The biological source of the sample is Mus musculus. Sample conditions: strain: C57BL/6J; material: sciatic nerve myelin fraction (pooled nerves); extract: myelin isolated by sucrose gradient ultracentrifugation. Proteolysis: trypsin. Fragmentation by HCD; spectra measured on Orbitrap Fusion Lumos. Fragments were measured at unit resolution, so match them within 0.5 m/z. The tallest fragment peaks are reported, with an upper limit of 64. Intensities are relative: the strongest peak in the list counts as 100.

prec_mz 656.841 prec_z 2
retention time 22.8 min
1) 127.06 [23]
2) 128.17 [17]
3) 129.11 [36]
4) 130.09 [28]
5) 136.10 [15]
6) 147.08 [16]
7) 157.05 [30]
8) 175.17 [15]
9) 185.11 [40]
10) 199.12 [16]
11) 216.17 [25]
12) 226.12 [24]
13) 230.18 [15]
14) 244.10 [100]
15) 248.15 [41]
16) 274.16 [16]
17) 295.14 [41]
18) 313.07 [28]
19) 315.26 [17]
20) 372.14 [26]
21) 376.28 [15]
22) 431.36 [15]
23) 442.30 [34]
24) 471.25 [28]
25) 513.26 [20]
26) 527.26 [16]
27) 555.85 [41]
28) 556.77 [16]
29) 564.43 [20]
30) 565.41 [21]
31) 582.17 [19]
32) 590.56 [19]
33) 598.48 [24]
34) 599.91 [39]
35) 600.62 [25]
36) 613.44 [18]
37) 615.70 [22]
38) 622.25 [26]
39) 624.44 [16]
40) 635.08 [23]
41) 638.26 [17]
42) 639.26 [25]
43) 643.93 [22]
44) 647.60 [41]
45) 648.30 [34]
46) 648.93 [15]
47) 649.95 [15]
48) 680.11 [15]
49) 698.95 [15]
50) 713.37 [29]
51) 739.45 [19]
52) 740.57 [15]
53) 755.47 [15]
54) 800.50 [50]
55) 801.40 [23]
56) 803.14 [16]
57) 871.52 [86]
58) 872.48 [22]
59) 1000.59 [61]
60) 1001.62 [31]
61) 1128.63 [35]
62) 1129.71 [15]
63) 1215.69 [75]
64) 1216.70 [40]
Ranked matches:
1. PSQEASLEVGAPK: 99%
Chemical formula: C56H93N15O21
Theoretical neutral mass: 1311.6670 Da
Intensity explained: 55%
Bonds covered: 10 of 12
Protein's organism: Mus musculus
Observed mass: 1311.667 Da
Annotation:
1) 127.06 [23] (n/a)
2) 128.17 [17] (n/a)
3) 129.11 [36] (y1-H2O)
4) 130.09 [28] (n/a)
5) 136.10 [15] (n/a)
6) 147.08 [16] (y1)
7) 157.05 [30] (a2)
8) 175.17 [15] (n/a)
9) 185.11 [40] (b2)
10) 199.12 [16] (n/a)
11) 216.17 [25] (n/a)
12) 226.12 [24] (y2-H2O)
13) 230.18 [15] (n/a)
14) 244.10 [100] (y2)
15) 248.15 [41] (n/a)
16) 274.16 [16] (n/a)
17) 295.14 [41] (b3-H2O)
18) 313.07 [28] (b3)
19) 315.26 [17] (y3)
20) 372.14 [26] (y4)
21) 376.28 [15] (n/a)
22) 431.36 [15] (n/a)
23) 442.30 [34] (b4)
24) 471.25 [28] (y5)
25) 513.26 [20] (b5)
26) 527.26 [16] (n/a)
27) 555.85 [41] (n/a)
28) 556.77 [16] (n/a)
29) 564.43 [20] (n/a)
30) 565.41 [21] (n/a)
31) 582.17 [19] (b6-H2O)
32) 590.56 [19] (n/a)
33) 598.48 [24] (n/a)
34) 599.91 [39] (n/a)
35) 600.62 [25] (n/a)
36) 613.44 [18] (n/a)
37) 615.70 [22] (n/a)
38) 622.25 [26] (n/a)
39) 624.44 [16] (n/a)
40) 635.08 [23] (n/a)
41) 638.26 [17] (n/a)
42) 639.26 [25] (n/a)
43) 643.93 [22] (n/a)
44) 647.60 [41] (precursor-H2O^2)
45) 648.30 [34] (n/a)
46) 648.93 [15] (n/a)
47) 649.95 [15] (n/a)
48) 680.11 [15] (n/a)
49) 698.95 [15] (n/a)
50) 713.37 [29] (b7 or y7)
51) 739.45 [19] (n/a)
52) 740.57 [15] (n/a)
53) 755.47 [15] (n/a)
54) 800.50 [50] (y8)
55) 801.40 [23] (y8 M+1)
56) 803.14 [16] (n/a)
57) 871.52 [86] (y9)
58) 872.48 [22] (y9 M+1)
59) 1000.59 [61] (y10)
60) 1001.62 [31] (y10 M+1)
61) 1128.63 [35] (y11)
62) 1129.71 [15] (y11 M+1)
63) 1215.69 [75] (y12)
64) 1216.70 [40] (y12 M+1)